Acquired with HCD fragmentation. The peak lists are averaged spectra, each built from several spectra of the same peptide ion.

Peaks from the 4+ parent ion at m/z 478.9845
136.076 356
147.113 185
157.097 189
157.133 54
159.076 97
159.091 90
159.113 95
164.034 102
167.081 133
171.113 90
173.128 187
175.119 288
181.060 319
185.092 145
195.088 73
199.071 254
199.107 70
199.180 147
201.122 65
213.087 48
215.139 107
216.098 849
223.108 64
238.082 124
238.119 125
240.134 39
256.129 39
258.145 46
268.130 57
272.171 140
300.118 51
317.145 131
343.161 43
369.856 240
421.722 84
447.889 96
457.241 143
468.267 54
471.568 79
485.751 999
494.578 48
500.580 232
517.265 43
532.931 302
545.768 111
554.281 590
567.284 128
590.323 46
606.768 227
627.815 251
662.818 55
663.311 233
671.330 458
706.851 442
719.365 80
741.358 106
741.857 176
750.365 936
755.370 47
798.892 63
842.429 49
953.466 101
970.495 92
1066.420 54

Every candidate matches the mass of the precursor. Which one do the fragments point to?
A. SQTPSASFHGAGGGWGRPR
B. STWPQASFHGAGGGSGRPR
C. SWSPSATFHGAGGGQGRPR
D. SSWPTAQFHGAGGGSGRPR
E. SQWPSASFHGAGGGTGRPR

Which one? A, SQTPSASFHGAGGGWGRPR.

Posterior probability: 99%
Fragment matches:
| m/z | ion |
|---|---|
| 175.119 | y1 |
| 272.171 | y2 |
| 842.429 | y8 |
| 421.722 | y8(2+) |
| 457.241 | y9(2+) |
| 970.495 | y10 |
| 485.751 | y10(2+) |
| 554.281 | y11(2+) |
| 369.856 | y11(3+) |
| 627.815 | y12(2+) |
| 671.330 | y13(2+) |
| 447.889 | y13(3+) |
| 706.851 | y14(2+) |
| 471.568 | y14(3+) |
| 750.365 | y15(2+) |
| 500.580 | y15(3+) |
| 798.892 | y16(2+) |
| 532.931 | y16(3+) |
| 216.098 | b2 |
| 317.145 | b3 |
| 468.267 | y4-NH3 |
| 953.466 | y10-NH3 |
| 545.768 | y11-NH3(2+) |
| 662.818 | y13-NH3(2+) |
| 741.358 | y15-H2O(2+) |
| 741.857 | y15-NH3(2+) |
| 199.071 | b2-NH3 |
| 300.118 | b3-NH3 |
| 157.097 | int. PS-CO |
| 159.076 | int. SA |
| 167.081 | int. PS-H2O |
| 171.113 | int. TP-CO |
| 185.092 | int. PS |
| 195.088 | int. HG |
| 199.107 | int. TP |
| 238.119 | int. PSA-H2O |
| 256.129 | int. PSA |
| 343.161 | int. PSAS |
| 159.091 | W immonium |